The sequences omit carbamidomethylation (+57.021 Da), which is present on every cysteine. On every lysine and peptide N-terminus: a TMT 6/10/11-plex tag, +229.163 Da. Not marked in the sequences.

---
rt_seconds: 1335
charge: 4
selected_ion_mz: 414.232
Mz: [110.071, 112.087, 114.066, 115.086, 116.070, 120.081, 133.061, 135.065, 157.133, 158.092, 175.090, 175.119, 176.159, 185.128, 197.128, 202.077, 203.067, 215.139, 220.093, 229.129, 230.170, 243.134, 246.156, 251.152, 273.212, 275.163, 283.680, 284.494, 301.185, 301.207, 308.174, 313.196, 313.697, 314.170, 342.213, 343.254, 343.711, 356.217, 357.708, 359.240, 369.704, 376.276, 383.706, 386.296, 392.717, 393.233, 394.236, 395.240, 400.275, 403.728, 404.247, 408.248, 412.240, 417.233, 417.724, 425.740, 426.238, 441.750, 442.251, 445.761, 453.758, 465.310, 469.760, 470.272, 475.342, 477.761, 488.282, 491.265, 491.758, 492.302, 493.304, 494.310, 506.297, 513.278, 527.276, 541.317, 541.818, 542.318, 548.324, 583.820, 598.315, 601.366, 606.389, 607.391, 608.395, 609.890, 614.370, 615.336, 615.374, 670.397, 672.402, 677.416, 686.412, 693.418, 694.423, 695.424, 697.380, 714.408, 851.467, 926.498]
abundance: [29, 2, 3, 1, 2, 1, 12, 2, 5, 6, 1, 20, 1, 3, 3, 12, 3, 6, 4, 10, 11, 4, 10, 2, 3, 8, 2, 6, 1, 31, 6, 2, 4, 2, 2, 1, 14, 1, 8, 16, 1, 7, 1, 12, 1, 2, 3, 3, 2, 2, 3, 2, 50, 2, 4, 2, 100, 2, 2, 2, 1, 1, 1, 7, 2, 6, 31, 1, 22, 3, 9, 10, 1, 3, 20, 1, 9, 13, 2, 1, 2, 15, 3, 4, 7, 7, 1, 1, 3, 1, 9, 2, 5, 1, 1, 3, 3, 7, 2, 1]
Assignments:
| m/z | ion |
|---|---|
| 175.119 | y1 |
| 246.156 | y2 |
| 359.240 | y3 |
| 488.282 | y4 |
| 601.366 | y5 |
| 301.185 | y5++ |
| 672.402 | y6 |
| 314.170 | y8+++ |
| 251.152 | b2++ |
| 615.336 | b3 |
| 308.174 | b3++ |
| 714.408 | b4 |
| 357.708 | b4++ |
| 851.467 | b5 |
| 426.238 | b5++ |
| 284.494 | b5+++ |
| 491.758 | b6++ |
| 527.276 | b7++ |
| 583.820 | b8++ |
| 158.092 | y1-NH3 |
| 229.129 | y2-NH3 |
| 342.213 | y3-NH3 |
| 470.272 | y4-H2O |
| 598.315 | b3-NH3 |
| 697.380 | b4-NH3 |
| 417.233 | b5-H2O++ |
| 417.724 | b5-NH3++ |
| 686.412 | a4 |
| 157.133 | internal AI-CO |
| 185.128 | internal AI |
| 215.139 | internal IE-CO |
| 243.134 | internal IE |
| 356.217 | internal IEI |
| 110.071 | Imm-H |
| 112.087 | Imm-R-NH3 |
| 230.170 | tag ion |
Match: RN[+0.9840]NVHMAIEIAR 0.80 / RNN[+0.9840]VHMAIEIAR 0.15
Same sequence; the site is what is uncertain.
From protein: glutaryl-CoA dehydrogenase (ETF) (EU348_21360, A0A411DTB2); Position in protein: 330-341

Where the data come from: Organism(s): Chryseobacterium sp. P567. The sample: strain: WX1; material: cells; time: 24 h; medium: doxycycline degradation medium. Enzyme used for proteolysis: trypsin. Instrument: Orbitrap Exploris 480 (fragmentation by HCD).